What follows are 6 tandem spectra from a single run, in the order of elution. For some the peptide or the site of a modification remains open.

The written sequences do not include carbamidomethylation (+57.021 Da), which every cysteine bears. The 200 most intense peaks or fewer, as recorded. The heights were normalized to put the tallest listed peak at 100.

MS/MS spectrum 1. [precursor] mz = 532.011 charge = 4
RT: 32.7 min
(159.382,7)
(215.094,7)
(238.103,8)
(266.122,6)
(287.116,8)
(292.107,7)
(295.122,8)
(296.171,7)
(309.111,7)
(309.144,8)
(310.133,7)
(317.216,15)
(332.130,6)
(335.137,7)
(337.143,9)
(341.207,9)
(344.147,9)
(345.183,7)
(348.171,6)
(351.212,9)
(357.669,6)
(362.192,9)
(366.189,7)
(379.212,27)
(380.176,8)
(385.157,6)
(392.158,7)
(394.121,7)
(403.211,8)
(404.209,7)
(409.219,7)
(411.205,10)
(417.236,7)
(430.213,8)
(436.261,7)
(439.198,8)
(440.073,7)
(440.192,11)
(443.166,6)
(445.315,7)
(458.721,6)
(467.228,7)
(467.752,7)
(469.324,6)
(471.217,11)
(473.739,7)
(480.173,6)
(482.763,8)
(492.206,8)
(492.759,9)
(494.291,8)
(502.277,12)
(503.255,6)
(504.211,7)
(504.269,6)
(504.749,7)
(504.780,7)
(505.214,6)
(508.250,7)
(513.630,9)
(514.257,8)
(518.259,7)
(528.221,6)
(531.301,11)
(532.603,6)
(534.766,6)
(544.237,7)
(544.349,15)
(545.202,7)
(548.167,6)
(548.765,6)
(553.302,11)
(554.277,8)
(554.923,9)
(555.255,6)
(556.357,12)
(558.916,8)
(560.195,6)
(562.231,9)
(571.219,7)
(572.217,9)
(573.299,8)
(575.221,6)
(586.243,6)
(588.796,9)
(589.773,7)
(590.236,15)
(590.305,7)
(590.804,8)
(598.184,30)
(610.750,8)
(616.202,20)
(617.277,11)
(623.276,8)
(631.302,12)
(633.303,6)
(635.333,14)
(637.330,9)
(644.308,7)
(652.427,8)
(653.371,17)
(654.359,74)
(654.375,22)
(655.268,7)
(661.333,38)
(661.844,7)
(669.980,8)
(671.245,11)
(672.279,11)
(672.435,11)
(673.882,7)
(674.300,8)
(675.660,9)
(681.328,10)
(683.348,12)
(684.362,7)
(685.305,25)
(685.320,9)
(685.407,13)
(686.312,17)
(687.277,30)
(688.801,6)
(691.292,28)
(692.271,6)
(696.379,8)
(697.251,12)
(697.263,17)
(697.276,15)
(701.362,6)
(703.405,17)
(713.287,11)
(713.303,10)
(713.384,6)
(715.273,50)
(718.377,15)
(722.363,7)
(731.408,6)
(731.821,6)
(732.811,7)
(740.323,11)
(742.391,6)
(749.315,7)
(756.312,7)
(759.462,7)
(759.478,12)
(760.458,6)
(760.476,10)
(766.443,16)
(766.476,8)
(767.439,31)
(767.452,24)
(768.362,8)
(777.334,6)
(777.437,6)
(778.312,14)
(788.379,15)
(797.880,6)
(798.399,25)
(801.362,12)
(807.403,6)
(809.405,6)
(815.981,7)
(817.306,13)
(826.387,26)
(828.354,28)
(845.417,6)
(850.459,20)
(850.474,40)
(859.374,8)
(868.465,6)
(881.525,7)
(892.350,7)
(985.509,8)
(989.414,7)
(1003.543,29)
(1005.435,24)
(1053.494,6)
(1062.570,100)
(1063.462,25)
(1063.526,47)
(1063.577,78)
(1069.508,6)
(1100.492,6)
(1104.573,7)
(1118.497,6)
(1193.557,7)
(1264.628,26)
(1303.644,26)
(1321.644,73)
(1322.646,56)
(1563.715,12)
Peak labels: 1321.644 is y12, 1322.646 is y12 iso1, 661.333 is y12^2+, 1003.543 is y9, 691.292 is b5, 1264.628 is y11, 1303.644 is y12-H2O, 317.216 is y3, 544.349 is y5, 759.478 is y7, 502.277 is y9^2+, 672.435 is y6, 760.476 is y7 iso1, 337.143 is b5-H2O^2+, 610.750 is b10-NH3^2+, 345.183 is b3, 797.880 is y14^2+
Call: TDKWCIGCTDESKNIIGK
Estimated probability: 0.90
Elemental formula: C89H145N25O31S2
Calculated mass: 2123.9980 Da
Source protein: Superoxide dismutase family protein (D1631_03185, A0A3M7TDQ3)
Organism: Chryseobacterium nematophagum

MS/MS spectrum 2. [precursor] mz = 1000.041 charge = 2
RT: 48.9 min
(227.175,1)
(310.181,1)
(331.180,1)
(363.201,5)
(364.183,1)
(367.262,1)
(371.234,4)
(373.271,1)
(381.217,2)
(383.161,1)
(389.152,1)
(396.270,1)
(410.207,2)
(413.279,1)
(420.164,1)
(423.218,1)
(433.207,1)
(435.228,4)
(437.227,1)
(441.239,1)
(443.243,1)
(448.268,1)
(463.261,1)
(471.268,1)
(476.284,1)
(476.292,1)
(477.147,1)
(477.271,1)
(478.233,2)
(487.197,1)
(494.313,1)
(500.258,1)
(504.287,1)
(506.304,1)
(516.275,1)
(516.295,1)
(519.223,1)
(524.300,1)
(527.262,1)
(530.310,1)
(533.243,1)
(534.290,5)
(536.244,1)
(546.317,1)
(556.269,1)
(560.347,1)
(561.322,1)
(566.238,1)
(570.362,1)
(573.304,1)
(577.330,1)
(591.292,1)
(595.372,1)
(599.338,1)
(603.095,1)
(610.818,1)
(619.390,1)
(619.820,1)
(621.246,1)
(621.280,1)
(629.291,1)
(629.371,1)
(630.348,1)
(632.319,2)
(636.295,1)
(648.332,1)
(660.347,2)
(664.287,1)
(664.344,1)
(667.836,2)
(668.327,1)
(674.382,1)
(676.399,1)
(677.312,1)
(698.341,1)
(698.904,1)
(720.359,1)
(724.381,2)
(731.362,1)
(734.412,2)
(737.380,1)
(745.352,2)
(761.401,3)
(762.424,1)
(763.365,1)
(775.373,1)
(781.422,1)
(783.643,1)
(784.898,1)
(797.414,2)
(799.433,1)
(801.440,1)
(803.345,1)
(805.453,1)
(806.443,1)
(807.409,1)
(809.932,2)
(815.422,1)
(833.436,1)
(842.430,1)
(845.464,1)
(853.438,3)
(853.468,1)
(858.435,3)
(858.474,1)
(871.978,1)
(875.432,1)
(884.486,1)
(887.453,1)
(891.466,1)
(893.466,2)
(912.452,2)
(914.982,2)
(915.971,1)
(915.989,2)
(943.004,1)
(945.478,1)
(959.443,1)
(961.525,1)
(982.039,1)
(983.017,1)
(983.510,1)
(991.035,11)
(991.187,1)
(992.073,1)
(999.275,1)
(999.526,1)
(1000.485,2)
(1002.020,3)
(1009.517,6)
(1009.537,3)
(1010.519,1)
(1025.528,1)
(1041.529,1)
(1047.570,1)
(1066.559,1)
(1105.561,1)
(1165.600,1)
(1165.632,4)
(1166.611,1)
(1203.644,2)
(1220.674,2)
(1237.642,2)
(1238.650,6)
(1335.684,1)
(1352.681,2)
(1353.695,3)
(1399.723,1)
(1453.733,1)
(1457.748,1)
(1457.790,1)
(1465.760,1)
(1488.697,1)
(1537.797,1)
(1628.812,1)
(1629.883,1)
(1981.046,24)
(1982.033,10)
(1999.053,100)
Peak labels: 1999.053 is parent, 991.035 is parent-H2O^2+, 1238.650 is y11, 534.290 is b5, 363.201 is y3-H2O, 371.234 is b4, 1353.695 is y12 iso1, 1352.681 is y12, 381.217 is y3, 914.982 is y16^2+, 797.414 is y7, 912.452 is y8, 809.932 is b15^2+, 667.836 is y12-H2O^2+, 724.381 is y13-H2O^2+, 610.818 is y11-H2O^2+, 364.183 is y3-NH3, 619.820 is y11^2+, 629.371 is b6-H2O, 1465.760 is y13, 476.292 is y4-H2O, 577.330 is y5-H2O, 1335.684 is y12-NH3, 1628.812 is y14, 858.474 is b8, 516.275 is b5-H2O, 477.271 is y4-NH3, 668.327 is y12-NH3^2+
Call: AVSIYLNPTKDAMTIFSK
Estimated probability: 0.90
Elemental formula: C91H147N21O27S
Calculated mass: 1998.0496 Da
Source protein: T9SS C-terminal target domain-containing protein (D1632_13610, A0A3M7L9H3)
Organism: Chryseobacterium nematophagum
Probable co-eluting peptide: LLVSEGYAGVGVYNLSTGAK, charge 2, m/z 999.53; its peaks: 227.175 is b2, 413.279 is b4, 599.338 is b6, 853.438 is y8, 1009.537 is y10, 1399.723 is y14

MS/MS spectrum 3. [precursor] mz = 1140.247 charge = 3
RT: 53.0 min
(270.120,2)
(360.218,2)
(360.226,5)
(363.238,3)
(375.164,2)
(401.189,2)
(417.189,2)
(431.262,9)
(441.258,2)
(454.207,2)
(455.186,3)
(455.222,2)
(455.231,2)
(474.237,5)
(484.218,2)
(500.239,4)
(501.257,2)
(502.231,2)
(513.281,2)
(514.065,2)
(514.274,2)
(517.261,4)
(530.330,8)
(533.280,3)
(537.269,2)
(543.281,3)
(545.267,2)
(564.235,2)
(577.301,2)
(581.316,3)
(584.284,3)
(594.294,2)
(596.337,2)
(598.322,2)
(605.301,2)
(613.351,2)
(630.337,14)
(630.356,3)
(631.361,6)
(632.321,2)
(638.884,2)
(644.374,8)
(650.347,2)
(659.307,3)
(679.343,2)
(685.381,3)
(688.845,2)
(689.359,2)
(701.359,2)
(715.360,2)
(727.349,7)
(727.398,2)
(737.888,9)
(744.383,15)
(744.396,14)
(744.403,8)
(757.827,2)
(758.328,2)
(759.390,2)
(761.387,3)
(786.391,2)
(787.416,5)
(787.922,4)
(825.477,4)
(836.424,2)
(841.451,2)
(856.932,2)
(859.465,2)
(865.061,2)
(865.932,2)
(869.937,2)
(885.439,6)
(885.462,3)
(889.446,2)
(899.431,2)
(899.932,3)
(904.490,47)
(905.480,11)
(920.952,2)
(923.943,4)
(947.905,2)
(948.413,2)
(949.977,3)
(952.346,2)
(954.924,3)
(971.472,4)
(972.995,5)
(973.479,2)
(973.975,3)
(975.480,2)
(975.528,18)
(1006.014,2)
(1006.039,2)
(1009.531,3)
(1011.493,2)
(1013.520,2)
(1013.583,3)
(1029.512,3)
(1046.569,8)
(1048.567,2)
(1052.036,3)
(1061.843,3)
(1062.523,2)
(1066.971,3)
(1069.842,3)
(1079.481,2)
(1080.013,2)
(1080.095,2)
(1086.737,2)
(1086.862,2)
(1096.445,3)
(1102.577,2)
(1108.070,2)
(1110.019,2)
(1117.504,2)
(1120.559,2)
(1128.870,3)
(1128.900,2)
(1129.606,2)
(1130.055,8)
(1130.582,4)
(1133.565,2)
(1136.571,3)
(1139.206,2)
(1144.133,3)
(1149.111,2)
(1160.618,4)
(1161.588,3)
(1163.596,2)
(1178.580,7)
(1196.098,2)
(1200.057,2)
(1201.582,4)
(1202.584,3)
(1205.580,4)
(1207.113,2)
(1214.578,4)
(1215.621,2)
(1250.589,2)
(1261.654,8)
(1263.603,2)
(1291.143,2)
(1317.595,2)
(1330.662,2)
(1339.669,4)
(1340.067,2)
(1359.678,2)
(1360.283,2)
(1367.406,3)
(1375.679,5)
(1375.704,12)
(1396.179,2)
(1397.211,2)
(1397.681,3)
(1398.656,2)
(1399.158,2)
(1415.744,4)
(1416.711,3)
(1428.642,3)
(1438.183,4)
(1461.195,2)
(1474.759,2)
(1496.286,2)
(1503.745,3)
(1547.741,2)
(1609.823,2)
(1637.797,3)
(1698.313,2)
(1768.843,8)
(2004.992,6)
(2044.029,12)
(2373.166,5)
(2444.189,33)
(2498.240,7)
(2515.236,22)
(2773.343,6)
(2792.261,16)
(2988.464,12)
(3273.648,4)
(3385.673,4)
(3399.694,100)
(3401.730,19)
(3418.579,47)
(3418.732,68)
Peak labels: 3418.732 is parent, 904.490 is y8, 2444.189 is b23, 2515.236 is b24, 975.528 is y9, 744.383 is b7, 2988.464 is b28, 2044.029 is b19, 1375.704 is y13, 431.262 is y4, 737.888 is y14^2+, 1046.569 is y10, 644.374 is y6, 1261.654 is y12, 530.330 is y5, 2498.240 is b24-NH3, 360.226 is y3, 474.237 is internal PYNV, 2373.166 is b22, 787.416 is y15^2+, 787.922 is y15^2+ iso1, 1415.744 is b14, 1160.618 is y11, 1029.512 is b10, 1052.036 is y19^2+, 630.356 is b6, 1474.759 is y14, 375.164 is internal PYN, 841.451 is b8, 1609.823 is y30^2+, 836.424 is y16-NH3^2+, 679.343 is y13-H2O^2+
Call: ISTTQVNPSTSSLVEWDVVNTNAAPYNVANVK
Estimated probability: 0.99
Elemental formula: C149H236N40O52
Calculated mass: 3417.7052 Da
Source protein: T9SS C-terminal target domain-containing protein (D1632_17430, A0A3M7L5T4)
Organism: Chryseobacterium nematophagum

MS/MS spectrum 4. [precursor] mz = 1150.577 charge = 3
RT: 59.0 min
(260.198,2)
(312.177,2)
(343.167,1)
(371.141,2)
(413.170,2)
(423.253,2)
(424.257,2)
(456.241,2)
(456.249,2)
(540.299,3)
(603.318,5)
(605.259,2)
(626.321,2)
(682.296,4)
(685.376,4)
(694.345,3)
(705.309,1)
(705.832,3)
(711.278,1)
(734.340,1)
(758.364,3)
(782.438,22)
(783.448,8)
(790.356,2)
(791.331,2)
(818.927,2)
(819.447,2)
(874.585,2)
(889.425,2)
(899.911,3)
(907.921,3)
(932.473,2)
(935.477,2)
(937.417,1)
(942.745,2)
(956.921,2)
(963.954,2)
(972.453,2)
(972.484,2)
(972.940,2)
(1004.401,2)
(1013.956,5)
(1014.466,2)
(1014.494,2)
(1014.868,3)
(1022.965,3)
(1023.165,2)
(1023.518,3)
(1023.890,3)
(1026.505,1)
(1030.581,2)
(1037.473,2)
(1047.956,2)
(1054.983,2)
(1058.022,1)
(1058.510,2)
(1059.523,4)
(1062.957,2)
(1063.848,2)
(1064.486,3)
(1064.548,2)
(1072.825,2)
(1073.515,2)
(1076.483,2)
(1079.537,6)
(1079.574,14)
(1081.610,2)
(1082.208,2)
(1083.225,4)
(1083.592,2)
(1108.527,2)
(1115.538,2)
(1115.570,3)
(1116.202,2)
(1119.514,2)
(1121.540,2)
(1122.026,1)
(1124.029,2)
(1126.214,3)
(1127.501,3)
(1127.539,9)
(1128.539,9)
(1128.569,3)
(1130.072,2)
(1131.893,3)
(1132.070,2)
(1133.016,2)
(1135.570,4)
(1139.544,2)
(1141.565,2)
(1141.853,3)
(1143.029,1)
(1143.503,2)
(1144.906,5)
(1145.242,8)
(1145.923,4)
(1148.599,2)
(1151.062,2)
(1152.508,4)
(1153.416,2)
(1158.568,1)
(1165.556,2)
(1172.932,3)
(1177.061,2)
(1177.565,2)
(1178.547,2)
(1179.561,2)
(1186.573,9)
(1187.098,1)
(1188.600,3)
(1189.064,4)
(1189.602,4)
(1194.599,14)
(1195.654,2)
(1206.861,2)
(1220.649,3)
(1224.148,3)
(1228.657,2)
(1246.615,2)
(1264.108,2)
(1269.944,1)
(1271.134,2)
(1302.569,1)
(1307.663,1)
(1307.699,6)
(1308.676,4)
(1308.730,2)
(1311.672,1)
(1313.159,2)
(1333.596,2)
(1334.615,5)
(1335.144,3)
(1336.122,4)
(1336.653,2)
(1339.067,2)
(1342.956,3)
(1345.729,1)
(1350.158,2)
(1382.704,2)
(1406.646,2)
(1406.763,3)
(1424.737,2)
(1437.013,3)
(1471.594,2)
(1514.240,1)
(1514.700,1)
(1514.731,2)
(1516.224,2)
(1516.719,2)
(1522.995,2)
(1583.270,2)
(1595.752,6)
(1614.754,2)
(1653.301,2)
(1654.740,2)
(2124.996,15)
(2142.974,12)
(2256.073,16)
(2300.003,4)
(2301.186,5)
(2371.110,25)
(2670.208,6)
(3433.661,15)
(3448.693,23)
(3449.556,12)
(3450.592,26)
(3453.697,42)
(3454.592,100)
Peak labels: 2371.110 is b20, 782.438 is y6, 2256.073 is b19, 2124.996 is b18-H2O, 1079.574 is y9, 1194.599 is y10, 2142.974 is b18, 1128.539 is b19^2+, 1145.242 is parent-NH3^3+ iso1, 783.448 is y6 iso1, 1595.752 is b27^2+, 1307.699 is y11, 1334.615 is b23^2+, 1144.906 is parent-NH3^3+, 1013.956 is b17-NH3^2+, 603.318 is b5, 1189.602 is b10 iso1, 540.299 is y9^2+, 907.921 is b15^2+, 1188.600 is b10, 1406.763 is y12, 456.241 is b4, 1177.565 is b20-H2O^2+ iso1, 1177.061 is b20-H2O^2+, 423.253 is y3, 260.198 is y2, 456.249 is y7^2+, 1179.561 is y20-NH3^2+, 1514.731 is b26^2+ iso1, 1014.466 is b17-NH3^2+ iso1, 343.167 is b3, 1058.022 is y18^2+, 1514.240 is b26^2+
Call: NDILFKDNDIFYDNSQTVLDPAEPYVYLK
Estimated probability: 0.90
Elemental formula: C159H233N35O51
Calculated mass: 3448.6715 Da
Source protein: Peptidase M12A domain-containing protein (D1632_10425, A0A3M7LB54)
Organism: Chryseobacterium nematophagum

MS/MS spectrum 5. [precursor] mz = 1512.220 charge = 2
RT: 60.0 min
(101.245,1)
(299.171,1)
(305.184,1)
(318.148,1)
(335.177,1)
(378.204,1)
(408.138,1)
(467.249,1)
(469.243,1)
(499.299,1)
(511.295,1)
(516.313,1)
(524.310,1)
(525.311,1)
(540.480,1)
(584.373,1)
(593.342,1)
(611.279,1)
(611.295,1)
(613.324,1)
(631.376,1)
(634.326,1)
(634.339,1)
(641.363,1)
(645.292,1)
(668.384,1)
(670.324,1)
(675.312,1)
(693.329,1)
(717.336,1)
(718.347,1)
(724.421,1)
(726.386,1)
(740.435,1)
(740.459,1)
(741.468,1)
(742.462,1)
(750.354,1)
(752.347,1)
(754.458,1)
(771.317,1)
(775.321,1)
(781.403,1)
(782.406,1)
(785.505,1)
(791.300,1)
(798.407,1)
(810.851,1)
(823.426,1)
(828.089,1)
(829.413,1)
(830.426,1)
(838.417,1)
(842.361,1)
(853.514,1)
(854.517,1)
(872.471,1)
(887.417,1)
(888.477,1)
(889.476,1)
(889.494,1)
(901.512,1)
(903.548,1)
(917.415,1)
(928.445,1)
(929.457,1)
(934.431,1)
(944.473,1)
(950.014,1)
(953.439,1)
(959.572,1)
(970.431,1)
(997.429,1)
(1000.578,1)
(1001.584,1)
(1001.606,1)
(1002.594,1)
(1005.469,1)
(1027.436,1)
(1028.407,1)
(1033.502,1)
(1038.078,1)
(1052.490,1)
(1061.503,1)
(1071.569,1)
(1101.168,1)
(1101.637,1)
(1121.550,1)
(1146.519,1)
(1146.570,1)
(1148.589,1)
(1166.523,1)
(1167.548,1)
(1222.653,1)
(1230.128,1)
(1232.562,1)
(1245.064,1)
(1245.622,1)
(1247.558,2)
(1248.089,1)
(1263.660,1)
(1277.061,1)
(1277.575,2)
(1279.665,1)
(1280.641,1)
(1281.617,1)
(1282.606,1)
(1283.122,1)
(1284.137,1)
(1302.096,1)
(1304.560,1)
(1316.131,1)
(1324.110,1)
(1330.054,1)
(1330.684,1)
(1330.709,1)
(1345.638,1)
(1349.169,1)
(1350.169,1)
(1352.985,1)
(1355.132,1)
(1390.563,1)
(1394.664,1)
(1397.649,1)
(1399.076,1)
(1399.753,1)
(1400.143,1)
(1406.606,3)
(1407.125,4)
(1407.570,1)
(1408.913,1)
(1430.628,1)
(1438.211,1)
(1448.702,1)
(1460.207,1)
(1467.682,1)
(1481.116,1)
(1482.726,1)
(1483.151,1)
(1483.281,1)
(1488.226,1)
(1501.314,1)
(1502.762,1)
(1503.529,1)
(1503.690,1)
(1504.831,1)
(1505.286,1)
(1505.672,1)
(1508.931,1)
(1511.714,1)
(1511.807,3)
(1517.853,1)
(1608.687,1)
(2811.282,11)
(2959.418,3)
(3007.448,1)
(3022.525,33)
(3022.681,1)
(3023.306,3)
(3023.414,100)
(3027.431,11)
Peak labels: 3023.414 is parent, 2811.282 is y25, 1247.558 is y22^2+, 1503.690 is parent-NH3^2+, 740.435 is b7, 771.317 is y6, 970.431 is y8, 1000.578 is b9, 1101.637 is b10, 1027.436 is y9, 611.279 is y5, 318.148 is y3-NH3, 853.514 is b8, 1397.649 is y25-NH3^2+, 1304.560 is y11, 335.177 is y3, 842.361 is y7
Call: LVPYGPLLFTPAM[+15.9949]M[+15.9949]GVNYGQACFEGMK
Estimated probability: 0.55

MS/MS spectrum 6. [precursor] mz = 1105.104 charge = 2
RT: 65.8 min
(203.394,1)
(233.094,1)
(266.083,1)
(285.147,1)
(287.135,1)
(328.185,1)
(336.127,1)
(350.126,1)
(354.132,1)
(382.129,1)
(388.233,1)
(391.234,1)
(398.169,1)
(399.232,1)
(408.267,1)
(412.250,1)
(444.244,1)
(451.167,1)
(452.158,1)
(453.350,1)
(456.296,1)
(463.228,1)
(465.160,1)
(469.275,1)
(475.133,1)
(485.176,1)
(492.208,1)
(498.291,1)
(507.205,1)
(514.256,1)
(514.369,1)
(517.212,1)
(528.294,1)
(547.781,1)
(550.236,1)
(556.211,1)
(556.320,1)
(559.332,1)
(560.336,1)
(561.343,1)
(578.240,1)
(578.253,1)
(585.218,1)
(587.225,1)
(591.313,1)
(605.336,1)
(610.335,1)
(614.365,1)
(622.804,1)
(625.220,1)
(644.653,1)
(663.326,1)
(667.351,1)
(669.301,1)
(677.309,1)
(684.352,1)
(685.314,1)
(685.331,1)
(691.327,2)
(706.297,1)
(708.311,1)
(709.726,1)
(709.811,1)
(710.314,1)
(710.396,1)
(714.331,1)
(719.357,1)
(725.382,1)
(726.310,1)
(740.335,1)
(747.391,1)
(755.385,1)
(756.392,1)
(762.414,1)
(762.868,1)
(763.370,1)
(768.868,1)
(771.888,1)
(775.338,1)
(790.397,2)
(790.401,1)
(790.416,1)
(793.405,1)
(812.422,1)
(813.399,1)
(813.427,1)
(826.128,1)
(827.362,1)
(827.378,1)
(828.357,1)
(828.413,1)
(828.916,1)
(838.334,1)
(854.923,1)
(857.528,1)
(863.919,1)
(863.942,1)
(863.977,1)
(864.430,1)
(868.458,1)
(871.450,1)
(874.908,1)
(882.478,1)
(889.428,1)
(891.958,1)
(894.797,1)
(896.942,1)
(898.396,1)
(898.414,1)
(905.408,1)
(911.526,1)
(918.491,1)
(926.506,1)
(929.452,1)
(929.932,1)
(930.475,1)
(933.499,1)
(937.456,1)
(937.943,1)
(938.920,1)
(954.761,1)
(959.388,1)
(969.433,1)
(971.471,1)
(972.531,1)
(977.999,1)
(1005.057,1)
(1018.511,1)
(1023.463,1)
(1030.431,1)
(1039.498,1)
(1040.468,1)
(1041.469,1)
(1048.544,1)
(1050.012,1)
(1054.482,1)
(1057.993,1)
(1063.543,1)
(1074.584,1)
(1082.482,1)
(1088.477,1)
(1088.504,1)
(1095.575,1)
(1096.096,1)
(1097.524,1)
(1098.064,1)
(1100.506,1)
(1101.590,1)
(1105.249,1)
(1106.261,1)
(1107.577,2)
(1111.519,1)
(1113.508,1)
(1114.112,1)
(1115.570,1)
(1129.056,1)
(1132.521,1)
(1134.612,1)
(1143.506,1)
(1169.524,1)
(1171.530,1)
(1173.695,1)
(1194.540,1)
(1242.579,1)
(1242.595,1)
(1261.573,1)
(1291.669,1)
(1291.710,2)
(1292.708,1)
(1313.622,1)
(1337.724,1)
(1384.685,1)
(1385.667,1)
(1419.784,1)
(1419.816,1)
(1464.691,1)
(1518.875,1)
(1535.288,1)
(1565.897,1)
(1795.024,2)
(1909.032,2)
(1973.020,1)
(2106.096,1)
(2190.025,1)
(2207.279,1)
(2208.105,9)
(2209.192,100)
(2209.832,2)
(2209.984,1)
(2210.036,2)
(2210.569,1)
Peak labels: 2209.192 is parent, 691.327 is b6, 1795.024 is y14, 1291.710 is y10, 790.397 is b7, 1096.096 is parent-H2O^2+, 578.240 is b5, 1292.708 is y10 iso1, 1419.784 is y11, 1518.875 is y12, 1048.544 is y17^2+, 710.396 is y11^2+, 918.491 is b8, 514.369 is y4
Call: LADDYLVKPFQFEELLLR
Estimated probability: 0.60

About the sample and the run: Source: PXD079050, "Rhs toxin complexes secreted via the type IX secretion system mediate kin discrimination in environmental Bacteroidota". Organism: Chryseobacterium nematophagum. Conditions of this sample: material: culture supernatant (secreted proteins); genotype: wild type; time: overnight culture; extract: TCA precipitation. The digest was prepared with trypsin. Note that the instrument was timsTOF HT.